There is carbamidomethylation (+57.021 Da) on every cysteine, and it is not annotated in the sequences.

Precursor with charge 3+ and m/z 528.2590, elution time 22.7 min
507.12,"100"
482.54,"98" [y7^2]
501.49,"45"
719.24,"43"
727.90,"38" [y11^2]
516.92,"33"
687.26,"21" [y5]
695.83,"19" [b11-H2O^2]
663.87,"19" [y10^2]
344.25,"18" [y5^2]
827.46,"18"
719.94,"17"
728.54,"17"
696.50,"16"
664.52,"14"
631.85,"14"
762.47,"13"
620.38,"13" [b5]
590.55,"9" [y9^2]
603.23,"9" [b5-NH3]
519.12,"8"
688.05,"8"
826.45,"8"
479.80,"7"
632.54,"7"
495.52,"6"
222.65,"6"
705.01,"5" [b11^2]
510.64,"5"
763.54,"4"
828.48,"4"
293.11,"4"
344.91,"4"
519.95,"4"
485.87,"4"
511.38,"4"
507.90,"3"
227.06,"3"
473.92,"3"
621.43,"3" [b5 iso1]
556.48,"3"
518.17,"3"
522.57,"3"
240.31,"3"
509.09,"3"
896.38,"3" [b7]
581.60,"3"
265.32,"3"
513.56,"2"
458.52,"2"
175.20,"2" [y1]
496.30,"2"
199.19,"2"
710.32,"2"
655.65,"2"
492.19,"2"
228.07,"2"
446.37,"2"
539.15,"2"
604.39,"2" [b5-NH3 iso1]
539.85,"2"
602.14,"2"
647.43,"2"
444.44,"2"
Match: KQM(ox)TDFENELRR
Match confidence: 0.99
Elemental formula: C65H107N21O23S
Theoretical neutral mass: 1581.7569 Da
Explained intensity: 36%
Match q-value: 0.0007
Observed mass: 1581.755 Da
Stretches of unproven order: T4-D5, F6-E7, N8-R11

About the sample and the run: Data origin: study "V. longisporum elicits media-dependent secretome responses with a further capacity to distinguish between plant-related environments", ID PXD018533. Species sampled: Verticillium longisporum. Recorded for this sample: strain: Vl43; material: culture supernatant (exoproteome); medium: simulated xylem medium; time: 4 days in test medium after 4 days pre-culture. Digested with trypsin. The instrument was LTQ Orbitrap Velos, and the fragmentation method was CID. The fragment scans are low resolution (about ±0.5 m/z).